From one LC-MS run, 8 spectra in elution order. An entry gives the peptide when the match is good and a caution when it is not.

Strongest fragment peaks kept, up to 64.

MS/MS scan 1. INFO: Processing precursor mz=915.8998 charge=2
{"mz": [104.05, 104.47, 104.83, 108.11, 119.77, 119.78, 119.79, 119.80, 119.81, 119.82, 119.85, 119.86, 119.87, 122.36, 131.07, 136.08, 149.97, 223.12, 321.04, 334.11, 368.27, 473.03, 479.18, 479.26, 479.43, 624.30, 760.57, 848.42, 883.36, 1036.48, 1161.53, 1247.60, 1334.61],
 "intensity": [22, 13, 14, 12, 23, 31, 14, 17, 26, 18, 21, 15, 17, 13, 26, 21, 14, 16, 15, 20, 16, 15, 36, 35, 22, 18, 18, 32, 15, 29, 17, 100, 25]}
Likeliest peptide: MSDYSPNSTGSVQNTSR (0.90)
Modified residues: none | Elemental formula: C72H115N23O31S | Matched intensity: 36% | Bond coverage: 5 of 16 | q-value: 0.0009
What each peak is:
ion	m/z
imm M	104.05
imm Y	136.08
b3	334.11
y12²⁺	624.30
y8	848.42
y10	1036.48
y12	1247.60
y13	1334.61

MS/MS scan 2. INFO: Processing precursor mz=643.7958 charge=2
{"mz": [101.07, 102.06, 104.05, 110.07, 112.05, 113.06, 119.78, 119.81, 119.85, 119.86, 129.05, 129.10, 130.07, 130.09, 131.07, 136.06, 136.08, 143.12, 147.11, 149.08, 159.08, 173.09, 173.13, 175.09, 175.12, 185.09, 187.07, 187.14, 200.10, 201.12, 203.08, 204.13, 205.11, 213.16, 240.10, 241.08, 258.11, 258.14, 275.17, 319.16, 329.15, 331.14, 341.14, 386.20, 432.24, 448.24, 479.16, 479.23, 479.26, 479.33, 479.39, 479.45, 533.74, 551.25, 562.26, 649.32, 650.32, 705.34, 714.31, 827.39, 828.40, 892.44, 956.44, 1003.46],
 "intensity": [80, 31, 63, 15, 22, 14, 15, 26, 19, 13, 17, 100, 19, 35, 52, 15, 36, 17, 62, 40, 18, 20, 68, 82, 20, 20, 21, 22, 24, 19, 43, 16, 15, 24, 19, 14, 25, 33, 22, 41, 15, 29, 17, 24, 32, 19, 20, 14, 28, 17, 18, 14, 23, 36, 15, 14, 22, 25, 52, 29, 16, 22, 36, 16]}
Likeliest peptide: MAQELYM(+15.99)EQK (0.90)
Modified residues: oxidation on M7 | Elemental formula: C54H87N13O19S2 | Matched intensity: 48% | Bond coverage: 7 of 9 | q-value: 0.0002
What each peak is:
ion	m/z
imm Q	101.07
imm E	102.06
imm M	104.05
y1-H2O	129.10
y1-NH3	130.09
imm Y	136.08
y1	147.11
a2	175.09
b2	203.08
y2-NH3	258.14
y2	275.17
internal AQE	329.15
b3	331.14
y3-H2O	386.20
y8-H2O²⁺	533.74
y4	551.25
y5-CH4SO	650.32
y5	714.31
y6	827.39
y7-CH4SO	892.44
y7	956.44

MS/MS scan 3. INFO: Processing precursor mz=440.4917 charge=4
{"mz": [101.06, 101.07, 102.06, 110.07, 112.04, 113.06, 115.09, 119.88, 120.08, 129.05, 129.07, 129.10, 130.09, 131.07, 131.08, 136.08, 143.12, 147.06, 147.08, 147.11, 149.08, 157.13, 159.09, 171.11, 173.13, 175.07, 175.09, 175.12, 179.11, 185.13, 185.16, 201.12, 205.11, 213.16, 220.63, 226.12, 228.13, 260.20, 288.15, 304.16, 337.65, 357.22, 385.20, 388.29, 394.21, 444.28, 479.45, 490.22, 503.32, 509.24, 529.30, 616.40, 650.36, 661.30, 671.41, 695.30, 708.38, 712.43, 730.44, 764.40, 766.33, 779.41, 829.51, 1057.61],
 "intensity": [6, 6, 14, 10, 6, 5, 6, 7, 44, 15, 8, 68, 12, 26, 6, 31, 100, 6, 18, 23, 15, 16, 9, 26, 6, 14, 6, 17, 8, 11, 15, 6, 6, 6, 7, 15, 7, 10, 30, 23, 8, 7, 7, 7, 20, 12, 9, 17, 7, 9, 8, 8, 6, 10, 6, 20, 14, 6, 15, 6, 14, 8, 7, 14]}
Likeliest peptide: GLSSDNKPMVNLDKLK (0.99)
Modified residues: none | Elemental formula: C75H131N21O25S | Matched intensity: 35% | Bond coverage: 9 of 15 | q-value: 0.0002
What each peak is:
ion	m/z
y1-H2O	129.10
y1-NH3	130.09
a2	143.12
y1	147.11
b2	171.11
y2	260.20
y6-NH3²⁺	357.22
y3	388.29
y4	503.32
y9²⁺	529.30
y5	616.40
y6-H2O	712.43
y6	730.44
y7	829.51
y9	1057.61

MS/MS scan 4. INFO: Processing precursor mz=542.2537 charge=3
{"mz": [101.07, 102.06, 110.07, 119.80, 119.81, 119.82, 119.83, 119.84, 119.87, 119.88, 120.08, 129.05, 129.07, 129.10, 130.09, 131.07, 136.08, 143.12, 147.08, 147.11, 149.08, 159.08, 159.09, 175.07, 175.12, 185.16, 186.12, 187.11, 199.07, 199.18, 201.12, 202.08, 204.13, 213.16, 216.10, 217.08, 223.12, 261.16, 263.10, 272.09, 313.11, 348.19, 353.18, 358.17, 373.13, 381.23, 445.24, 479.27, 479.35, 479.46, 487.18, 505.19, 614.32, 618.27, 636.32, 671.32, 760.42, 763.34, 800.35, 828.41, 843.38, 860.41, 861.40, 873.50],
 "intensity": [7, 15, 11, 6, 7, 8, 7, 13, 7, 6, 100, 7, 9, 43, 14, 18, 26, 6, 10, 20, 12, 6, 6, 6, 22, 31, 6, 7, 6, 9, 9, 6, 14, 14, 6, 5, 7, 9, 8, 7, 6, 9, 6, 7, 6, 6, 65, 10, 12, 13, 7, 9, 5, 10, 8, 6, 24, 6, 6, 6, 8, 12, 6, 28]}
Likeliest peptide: SSDTNIFDSNVPSNK (0.99)
Modified residues: none | Elemental formula: C67H105N19O28 | Matched intensity: 42% | Bond coverage: 8 of 14 | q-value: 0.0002
What each peak is:
ion	m/z
imm F	120.08
y1-H2O	129.10
y1-NH3	130.09
a2	147.08
y1	147.11
b2	175.07
y4²⁺	223.12
y2	261.16
b3-H2O	272.09
y3	348.19
b4-H2O	373.13
y4	445.24
b5-H2O	487.18
b5	505.19
b6	618.27
y8-NH3	843.38
y8	860.41

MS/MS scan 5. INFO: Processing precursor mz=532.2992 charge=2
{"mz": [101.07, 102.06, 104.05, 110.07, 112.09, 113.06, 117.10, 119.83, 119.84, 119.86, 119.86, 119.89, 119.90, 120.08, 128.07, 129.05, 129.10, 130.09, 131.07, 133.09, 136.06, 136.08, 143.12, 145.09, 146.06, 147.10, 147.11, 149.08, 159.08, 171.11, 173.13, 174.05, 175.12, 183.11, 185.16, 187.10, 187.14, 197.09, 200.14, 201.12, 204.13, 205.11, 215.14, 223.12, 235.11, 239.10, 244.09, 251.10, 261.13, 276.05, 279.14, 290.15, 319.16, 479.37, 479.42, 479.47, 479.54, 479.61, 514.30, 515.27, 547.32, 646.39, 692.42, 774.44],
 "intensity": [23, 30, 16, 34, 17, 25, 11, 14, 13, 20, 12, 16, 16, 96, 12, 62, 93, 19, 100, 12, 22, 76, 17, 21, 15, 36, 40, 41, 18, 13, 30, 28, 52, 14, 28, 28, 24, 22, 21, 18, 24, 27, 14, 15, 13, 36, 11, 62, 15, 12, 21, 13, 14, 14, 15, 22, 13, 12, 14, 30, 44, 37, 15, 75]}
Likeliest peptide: TGVFQLKDR (0.80) / another sequence or form (0.20)
What each peak is:
ion	m/z
imm Q	101.07
imm R-NH3	112.09
imm F	120.08
b2	159.08
y1	175.12
y2	290.15
y4-NH3	514.30
b5-H2O	515.27
b7	774.44

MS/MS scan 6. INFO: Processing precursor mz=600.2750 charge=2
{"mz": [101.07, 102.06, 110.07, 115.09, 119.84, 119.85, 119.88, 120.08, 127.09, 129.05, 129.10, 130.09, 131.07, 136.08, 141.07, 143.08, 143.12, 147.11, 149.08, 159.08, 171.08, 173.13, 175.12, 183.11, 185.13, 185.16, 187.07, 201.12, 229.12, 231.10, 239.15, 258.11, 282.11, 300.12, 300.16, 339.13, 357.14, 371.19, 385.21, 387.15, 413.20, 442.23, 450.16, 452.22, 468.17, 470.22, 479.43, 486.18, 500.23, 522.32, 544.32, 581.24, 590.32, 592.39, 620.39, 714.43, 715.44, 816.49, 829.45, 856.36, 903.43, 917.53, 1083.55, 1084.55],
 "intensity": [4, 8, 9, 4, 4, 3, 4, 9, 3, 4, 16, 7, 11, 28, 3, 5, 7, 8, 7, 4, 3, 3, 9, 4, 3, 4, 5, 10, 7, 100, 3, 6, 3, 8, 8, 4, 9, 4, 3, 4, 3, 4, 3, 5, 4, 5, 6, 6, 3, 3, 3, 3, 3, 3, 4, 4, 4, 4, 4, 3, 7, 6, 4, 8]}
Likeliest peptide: IDAAEGPSDIPD (0.99)
Modified residues: none | Elemental formula: C50H78N12O22 | Matched intensity: 39% | Bond coverage: 6 of 11 | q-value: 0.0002
What each peak is:
ion	m/z
imm E	102.06
a2	201.12
b2	229.12
y2	231.10
internal DAA	258.11
internal PSD-H2O	282.11
internal PSD	300.12
b3	300.16
internal GPSD	357.14
b4	371.19
internal DAAE	387.15
internal PSDI	413.20
b5	500.23
b9	856.36

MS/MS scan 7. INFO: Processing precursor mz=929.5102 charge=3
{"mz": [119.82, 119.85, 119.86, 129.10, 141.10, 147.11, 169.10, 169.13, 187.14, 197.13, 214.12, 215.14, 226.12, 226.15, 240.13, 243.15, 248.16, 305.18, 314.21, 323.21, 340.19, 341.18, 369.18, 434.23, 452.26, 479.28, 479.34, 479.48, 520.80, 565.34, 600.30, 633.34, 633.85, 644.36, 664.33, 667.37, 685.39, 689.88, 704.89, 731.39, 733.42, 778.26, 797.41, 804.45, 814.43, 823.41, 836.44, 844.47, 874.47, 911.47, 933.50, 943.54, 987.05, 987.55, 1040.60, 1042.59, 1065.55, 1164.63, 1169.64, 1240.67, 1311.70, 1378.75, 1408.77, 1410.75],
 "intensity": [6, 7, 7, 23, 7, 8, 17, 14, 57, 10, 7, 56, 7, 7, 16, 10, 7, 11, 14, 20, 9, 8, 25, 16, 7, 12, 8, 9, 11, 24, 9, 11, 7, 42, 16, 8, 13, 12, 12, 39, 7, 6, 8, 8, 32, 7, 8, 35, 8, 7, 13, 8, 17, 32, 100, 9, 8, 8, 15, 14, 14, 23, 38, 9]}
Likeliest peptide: TLVNKEEPPKELPAAEPVLSPLEGTK (0.99)
Modified residues: none | Elemental formula: C125H208N30O41 | Matched intensity: 80% | Bond coverage: 19 of 25 | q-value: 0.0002
What each peak is:
ion	m/z
y1-H2O	129.10
internal PA-CO	141.10
y1	147.11
internal PA	169.10
a2	187.14
b2-H2O	197.13
internal VN	214.12
b2	215.14
internal PK	226.15
internal PAA	240.13
internal NK	243.15
y2	248.16
y3	305.18
b3	314.21
internal PPK	323.21
internal ELP	340.19
internal PAAE	369.18
y4	434.23
y10²⁺	520.80
internal PPKEL	565.34
b11²⁺	633.34
y6	644.36
b6-H2O	667.37
b6	685.39
b12²⁺	689.88
y14²⁺	704.89
y7	731.39
b7-NH3	797.41
b7	814.43
y8	844.47
b8	911.47
y9	943.54
y19²⁺	987.05
y19²⁺ isotope	987.55
y10	1040.60
y11	1169.64
y12	1240.67
y13	1311.70
b12	1378.75
y14	1408.77

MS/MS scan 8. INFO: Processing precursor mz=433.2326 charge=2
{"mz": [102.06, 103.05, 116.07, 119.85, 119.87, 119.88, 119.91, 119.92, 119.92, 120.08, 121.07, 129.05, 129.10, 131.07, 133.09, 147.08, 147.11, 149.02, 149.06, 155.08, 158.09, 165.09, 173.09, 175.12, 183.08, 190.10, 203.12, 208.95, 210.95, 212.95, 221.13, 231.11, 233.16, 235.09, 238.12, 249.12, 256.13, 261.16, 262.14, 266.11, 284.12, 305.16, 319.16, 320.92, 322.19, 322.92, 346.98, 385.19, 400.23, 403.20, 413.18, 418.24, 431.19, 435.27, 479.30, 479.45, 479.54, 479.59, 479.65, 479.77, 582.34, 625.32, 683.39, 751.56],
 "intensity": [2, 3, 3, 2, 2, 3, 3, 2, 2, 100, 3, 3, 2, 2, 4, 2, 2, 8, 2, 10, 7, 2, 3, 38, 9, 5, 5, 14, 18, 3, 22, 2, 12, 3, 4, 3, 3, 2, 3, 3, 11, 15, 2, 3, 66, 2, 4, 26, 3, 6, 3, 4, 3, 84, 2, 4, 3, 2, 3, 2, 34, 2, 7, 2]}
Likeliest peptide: (-17.03)-QATFLFR (0.99)
Modified residues: cyclisation to pyroglutamate on the N-terminus | Elemental formula: C42H60N10O10 | Matched intensity: 73% | Bond coverage: 5 of 6 | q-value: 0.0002
What each peak is:
ion	m/z
imm F	120.08
a2	155.08
y1-NH3	158.09
internal AT	173.09
y1	175.12
b2	183.08
internal TF-CO	221.13
internal TF-H2O	231.11
internal FL-CO	233.16
internal TF	249.12
a3	256.13
internal FL	261.16
b3-H2O	266.11
b3	284.12
y2-NH3	305.16
y2	322.19
a4	403.20
b4-H2O	413.18
y3-NH3	418.24
b4	431.19
y3	435.27
y4	582.34
y5	683.39

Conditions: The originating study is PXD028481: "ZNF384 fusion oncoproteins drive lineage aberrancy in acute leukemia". Sample: Homo sapiens. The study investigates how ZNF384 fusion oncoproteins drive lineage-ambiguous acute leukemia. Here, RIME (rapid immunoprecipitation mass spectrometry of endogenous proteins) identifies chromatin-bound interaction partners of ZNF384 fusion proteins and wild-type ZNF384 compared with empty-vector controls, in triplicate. Experimental condition: extract: RIME chromatin immunoprecipitation. Proteolytic enzyme: trypsin. Acquired on Q Exactive with HCD.